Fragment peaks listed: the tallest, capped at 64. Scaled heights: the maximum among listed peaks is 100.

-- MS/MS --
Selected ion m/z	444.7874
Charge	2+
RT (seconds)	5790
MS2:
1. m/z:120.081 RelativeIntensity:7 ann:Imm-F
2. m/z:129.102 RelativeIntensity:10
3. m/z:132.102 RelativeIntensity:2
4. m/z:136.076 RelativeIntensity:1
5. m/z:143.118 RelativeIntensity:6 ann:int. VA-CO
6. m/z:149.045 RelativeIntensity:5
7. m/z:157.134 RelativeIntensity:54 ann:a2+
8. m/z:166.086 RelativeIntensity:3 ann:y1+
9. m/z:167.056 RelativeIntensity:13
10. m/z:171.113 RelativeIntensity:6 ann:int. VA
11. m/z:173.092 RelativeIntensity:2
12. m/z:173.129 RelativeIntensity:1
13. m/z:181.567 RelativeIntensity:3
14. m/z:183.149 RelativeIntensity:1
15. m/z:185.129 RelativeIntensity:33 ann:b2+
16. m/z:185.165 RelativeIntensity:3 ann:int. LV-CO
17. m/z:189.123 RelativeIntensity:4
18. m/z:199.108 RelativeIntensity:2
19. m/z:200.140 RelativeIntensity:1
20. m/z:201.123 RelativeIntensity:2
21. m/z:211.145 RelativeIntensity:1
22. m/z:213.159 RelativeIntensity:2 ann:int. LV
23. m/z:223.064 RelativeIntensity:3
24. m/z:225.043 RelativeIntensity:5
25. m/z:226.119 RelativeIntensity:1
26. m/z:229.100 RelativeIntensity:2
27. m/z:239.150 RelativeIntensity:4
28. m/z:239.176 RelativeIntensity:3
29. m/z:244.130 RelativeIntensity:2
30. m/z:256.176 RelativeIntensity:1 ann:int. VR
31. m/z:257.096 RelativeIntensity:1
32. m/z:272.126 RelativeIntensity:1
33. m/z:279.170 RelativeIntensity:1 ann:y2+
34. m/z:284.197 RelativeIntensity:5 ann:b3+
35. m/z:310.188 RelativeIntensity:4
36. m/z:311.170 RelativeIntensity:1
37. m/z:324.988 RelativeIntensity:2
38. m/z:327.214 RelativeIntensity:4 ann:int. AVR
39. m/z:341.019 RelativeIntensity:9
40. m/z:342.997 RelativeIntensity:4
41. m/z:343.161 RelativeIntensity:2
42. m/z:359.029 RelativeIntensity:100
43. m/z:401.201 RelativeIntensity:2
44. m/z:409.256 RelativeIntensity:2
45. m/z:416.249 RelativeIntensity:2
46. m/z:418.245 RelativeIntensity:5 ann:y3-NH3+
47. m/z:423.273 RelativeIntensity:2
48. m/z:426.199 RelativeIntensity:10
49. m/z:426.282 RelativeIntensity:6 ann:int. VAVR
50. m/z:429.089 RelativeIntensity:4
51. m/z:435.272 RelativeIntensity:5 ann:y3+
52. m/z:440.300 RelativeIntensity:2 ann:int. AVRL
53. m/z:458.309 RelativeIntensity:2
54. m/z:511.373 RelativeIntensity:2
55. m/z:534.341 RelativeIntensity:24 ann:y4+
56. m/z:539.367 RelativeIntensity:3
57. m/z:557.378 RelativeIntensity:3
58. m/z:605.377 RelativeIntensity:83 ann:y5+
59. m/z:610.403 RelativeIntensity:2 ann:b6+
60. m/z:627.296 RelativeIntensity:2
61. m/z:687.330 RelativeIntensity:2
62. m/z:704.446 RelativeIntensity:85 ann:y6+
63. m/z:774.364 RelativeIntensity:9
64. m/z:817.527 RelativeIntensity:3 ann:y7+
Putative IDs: {"ALVAVRLF": "99%"}
PTMs: none | Chemical formula: C43H73N11O9 | Calculated mass: 887.5593 Da | Mass error: +1.1 ppm | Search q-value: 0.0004 | Species: Homo sapiens | Residues whose order the peaks leave open: none

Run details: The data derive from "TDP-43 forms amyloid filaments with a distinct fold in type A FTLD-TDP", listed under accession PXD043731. In terms of species, the sample is from Homo sapiens. The digestion used chymotrypsin. The spectra come from Orbitrap Eclipse, and fragmentation was by HCD.